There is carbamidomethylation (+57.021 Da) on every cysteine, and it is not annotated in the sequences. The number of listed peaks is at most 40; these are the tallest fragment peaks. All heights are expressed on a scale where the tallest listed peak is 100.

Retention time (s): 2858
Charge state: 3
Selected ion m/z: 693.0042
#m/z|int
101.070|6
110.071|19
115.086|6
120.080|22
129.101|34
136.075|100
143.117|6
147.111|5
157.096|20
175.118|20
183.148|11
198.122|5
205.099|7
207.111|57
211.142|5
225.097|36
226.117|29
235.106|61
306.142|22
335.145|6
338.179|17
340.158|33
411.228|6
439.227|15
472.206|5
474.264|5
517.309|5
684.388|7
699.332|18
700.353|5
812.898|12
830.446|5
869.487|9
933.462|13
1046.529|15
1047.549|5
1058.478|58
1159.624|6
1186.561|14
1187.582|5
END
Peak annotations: y1 = 175.118, y2 = 335.145, y3 = 472.206, y5 = 699.332, y8 = 1058.478, y9 = 1186.561, y11 2+ = 700.353, y13 2+ = 812.898, b2 = 235.106, b3 = 306.142, a2 = 207.111, internal-PQ-CO = 198.122, internal-PQ = 226.117, internal-PQN = 340.158, internal-PQNV = 439.227, immonium Q = 101.070, immonium H = 110.071, immonium F = 120.080, immonium Y = 136.075
Suggested sequence: YAAFPQNVKPFDNIHCR - 99%
PTMs: only the fixed ones
Formula: C94H137N27O25S
Theoretical neutral mass: 2076.0000 Da
Mass error: -4.4 ppm
Bond coverage: 10 of 16
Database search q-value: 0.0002
Source protein: Oligopeptide-binding lipoprotein (SCO5477, O86572)
Species: Streptomyces coelicolor
Residues whose order the peaks leave open: Y1-A2, P5-Q6, N7-V8, P10-D12, N13-I14

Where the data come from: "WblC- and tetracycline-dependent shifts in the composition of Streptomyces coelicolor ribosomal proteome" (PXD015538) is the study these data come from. Sample origin: Streptomyces coelicolor A3(2). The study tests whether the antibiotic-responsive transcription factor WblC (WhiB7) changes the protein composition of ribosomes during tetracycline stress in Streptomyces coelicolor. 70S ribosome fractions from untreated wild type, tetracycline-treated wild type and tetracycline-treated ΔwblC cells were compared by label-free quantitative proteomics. Experimental condition: strain: A3(2); material: 70S ribosome fraction; genotype: wild type; treatment: untreated. Peptides were produced with trypsin as the protease. Instrument: Q Exactive; fragmentation: HCD.